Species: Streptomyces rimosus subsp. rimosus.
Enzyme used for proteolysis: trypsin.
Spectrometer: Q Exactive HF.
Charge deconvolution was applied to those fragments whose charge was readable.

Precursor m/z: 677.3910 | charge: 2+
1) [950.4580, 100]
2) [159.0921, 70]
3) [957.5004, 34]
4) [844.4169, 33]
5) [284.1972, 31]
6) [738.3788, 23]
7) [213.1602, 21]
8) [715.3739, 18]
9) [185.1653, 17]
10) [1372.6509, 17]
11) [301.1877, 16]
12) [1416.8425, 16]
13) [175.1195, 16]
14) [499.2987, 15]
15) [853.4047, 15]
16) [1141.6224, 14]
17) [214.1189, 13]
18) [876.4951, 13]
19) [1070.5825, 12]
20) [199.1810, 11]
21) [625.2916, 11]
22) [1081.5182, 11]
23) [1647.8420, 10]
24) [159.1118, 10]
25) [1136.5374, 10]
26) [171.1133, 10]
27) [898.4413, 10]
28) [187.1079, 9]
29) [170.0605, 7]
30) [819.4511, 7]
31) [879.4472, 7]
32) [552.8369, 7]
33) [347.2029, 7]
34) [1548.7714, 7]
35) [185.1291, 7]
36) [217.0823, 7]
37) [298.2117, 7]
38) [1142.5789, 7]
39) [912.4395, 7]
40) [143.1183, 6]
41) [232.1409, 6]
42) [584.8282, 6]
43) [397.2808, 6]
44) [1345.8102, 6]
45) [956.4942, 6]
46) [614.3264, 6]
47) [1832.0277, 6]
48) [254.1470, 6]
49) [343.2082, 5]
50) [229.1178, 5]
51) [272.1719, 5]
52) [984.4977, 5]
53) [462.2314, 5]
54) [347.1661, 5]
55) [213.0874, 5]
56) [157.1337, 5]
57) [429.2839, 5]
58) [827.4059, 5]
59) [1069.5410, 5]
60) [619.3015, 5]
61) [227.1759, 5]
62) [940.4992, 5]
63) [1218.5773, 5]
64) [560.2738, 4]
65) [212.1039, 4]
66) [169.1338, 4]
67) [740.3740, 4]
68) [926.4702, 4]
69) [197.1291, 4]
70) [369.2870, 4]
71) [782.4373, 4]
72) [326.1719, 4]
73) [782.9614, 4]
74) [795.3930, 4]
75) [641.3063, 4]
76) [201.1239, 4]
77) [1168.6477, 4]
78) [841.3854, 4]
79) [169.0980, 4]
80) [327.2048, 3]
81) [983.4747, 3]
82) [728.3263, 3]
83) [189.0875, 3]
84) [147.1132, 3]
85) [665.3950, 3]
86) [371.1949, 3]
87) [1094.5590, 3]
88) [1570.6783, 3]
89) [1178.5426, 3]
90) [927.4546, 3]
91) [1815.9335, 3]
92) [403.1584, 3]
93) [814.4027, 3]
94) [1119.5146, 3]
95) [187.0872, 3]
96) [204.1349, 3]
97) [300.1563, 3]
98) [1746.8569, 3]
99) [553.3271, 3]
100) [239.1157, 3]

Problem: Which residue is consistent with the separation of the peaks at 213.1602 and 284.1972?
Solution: For a gap of 71.0370, the match is alanine (A), with residue mass 71.0371.

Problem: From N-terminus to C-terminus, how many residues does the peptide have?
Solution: 13 residues.

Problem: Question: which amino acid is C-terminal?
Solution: Arginine (R)

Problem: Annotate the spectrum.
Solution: 175.1195: y1; 185.1653: a2; 213.1602: b2; 272.1719: y2; 284.1972: b3; 298.2117: internal-LAL; 343.2082: y3; 369.2870: a4; 397.2808: b4; 499.2987: y5; 614.3264: y6; 715.3739: y7; 844.4169: y8; 957.5004: y9; 1070.5825: y10; 1141.6224: y11

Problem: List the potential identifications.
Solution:
1) VLALLETDGVAPR (99%)

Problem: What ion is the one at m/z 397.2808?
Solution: You are looking at b4 at m/z 397.2808, which corresponds to the first 4 residues (VLAL), charge 1+.

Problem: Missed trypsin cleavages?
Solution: It has none.